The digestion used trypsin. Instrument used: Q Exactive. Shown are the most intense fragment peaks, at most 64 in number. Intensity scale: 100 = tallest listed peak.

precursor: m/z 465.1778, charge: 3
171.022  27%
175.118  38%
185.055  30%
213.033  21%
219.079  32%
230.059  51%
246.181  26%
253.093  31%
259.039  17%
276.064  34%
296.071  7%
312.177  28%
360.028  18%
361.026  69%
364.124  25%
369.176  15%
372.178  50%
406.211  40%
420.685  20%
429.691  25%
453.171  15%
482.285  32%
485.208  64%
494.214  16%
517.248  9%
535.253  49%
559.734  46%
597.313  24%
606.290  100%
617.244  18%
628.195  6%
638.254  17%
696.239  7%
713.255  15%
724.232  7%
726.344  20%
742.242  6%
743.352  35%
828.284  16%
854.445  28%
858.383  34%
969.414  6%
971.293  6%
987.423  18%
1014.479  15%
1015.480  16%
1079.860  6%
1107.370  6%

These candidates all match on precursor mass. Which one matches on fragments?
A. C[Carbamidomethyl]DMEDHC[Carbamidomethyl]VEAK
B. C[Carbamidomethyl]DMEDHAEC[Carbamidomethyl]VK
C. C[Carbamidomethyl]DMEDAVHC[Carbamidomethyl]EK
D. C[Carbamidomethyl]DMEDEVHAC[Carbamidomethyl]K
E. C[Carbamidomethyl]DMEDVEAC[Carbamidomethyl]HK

Candidate B. A count of matched b and y ions gives 10 for A, 13 for B, 9 for C, 9 for D and 9 for E.

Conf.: 99%
Annotated peaks: {"606.290": "y5", "485.208": "y8-H2O^2+", "372.178": "y6^2+", "535.253": "y4", "559.734": "y9^2+", "406.211": "y3", "743.352": "y6", "276.064": "b2", "858.383": "y7", "253.093": "int. DH", "246.181": "y2", "429.691": "y7^2+", "420.685": "y7-H2O^2+", "987.423": "y8", "617.244": "y10^2+", "494.214": "y8^2+", "453.171": "int. EDHA", "517.248": "y4-H2O", "969.414": "y8-H2O"}